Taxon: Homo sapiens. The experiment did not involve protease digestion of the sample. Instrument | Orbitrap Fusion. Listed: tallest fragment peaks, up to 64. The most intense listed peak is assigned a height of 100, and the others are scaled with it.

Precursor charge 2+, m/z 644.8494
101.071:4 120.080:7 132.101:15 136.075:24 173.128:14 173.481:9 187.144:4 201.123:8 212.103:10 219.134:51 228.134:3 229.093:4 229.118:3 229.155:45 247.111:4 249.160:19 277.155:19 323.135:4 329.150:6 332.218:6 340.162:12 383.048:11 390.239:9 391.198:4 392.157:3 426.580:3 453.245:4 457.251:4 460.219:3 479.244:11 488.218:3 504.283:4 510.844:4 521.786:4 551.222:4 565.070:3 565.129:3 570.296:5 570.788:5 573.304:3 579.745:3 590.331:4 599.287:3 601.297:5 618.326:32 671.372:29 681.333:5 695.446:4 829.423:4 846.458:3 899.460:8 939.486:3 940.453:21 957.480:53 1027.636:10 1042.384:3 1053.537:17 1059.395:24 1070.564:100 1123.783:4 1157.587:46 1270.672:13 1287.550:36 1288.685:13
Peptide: YLINNPNQISL
Posterior probability: 99%
Other possibilities: n/a
Precursor mass error: +1.5 ppm | Bonds covered: 8 of 10 | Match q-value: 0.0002 | Protein: Tubulin polyglutamylase TTLL5 (TTLL5, Q6EMB2) | Location: 191-201 | Taxon: Homo sapiens | Precursor neutral mass: 1287.684 Da | Order not shown by the fragments: Y1-L2, P6-N7
Explained peaks:
immonium Q	101.071
y1	132.101
immonium Y	136.075
y2-18	201.123
int. NP	212.103
y2	219.134
int. IN	228.134
int. NN	229.093
a2	249.160
b2	277.155
y3	332.218
int. PNQ	340.162
b3	390.239
int. PNQI	453.245
b4	504.283
a5	590.331
b5-17	601.297
b5	618.326
y6	671.372
b7	829.423
y8	899.460
b8-17	940.453
b8	957.480
b9-17	1053.537
b9	1070.564
b10	1157.587
parent	1288.685